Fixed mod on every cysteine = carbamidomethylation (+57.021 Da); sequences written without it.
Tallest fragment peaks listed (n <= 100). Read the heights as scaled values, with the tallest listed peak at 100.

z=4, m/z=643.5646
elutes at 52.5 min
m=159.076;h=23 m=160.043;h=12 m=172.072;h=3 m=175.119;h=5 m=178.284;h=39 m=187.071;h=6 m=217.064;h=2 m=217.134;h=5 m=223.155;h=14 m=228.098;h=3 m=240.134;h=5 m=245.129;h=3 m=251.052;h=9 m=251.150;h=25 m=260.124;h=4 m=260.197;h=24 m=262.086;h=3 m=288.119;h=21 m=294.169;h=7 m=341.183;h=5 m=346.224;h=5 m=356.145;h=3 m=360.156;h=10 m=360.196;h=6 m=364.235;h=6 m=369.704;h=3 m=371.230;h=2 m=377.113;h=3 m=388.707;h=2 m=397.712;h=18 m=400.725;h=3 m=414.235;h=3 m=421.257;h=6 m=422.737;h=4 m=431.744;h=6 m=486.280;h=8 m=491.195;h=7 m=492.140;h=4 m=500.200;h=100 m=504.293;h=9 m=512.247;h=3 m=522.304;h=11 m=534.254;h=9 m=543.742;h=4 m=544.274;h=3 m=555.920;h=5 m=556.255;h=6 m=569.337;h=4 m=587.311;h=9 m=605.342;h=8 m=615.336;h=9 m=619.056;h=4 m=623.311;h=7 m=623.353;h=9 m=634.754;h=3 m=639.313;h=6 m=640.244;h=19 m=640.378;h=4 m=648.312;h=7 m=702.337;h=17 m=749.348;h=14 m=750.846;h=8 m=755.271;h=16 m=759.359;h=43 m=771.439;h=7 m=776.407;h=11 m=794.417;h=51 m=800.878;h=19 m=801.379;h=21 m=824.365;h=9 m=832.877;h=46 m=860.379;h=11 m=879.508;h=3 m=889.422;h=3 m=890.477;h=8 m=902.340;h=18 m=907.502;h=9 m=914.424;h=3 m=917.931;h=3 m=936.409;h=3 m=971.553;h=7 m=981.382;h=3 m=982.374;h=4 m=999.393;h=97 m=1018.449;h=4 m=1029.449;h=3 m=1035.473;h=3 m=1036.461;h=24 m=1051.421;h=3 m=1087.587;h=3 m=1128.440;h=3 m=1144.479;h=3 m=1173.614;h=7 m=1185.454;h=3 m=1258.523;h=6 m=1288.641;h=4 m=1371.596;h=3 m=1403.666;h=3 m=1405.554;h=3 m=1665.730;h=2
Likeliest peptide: HLLGTTNGLM[Oxidation]NDDSDSIRPEEIK
Estimated probability: 0.75
Runners-up: HLLGTTNGLM[Oxidation]NDDSDSLRPEEIK, 0.25
The sequence fits with Ile and with Leu.
Neutral mass: 2570.229 Da
Annotated peaks for the first candidate: 223.16 -> a2 | 251.15 -> b2 | 260.12 -> int. GTT | 260.20 -> y2 | 346.22 -> b3-H2O | 356.15 -> int. PEE | 360.20 -> b7-H2O^2 | 364.24 -> b3 | 371.23 -> y3-H2O | 377.11 -> int. M[Oxidation]ND | 388.71 -> b8-H2O^2 | 397.71 -> b8^2 | 421.26 -> b4 | 486.28 -> y8^2 | 492.14 -> int. M[Oxidation]NDD | 504.29 -> b5-H2O | 512.25 -> int. RPEE | 522.30 -> b5 | 587.31 -> y10^2 | 605.34 -> b6-H2O | 615.34 -> y5 | 623.35 -> b6 | 639.31 -> precursor-NH3^4 | 702.34 -> y12^2 | 750.85 -> y13-NH3^2 | 759.36 -> y13^2 | 771.44 -> y6 | 776.41 -> b8-H2O | 794.42 -> b8 | 800.88 -> y14-CH4SO^2 | 801.38 -> y14-CH4SO^2+i | 824.37 -> y14-NH3^2 | 832.88 -> y14^2 | 879.51 -> a9 | 889.42 -> y15^2 | 890.48 -> b9-NH3 | 907.50 -> b9 | 917.93 -> y16^2 | 971.55 -> y8 | 1173.61 -> y10 | 1288.64 -> y11 | 1403.67 -> y12

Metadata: Conditions of this sample: organism: Bacillus subtilis; material: purified RNA polymerase complex; genotype: RNAP from helD and rpoE (delta) deletion strain; treatment: delta added; extract: unfractionated digest (10%). Proteolysis was carried out with trypsin. Instrument: Orbitrap Fusion Lumos.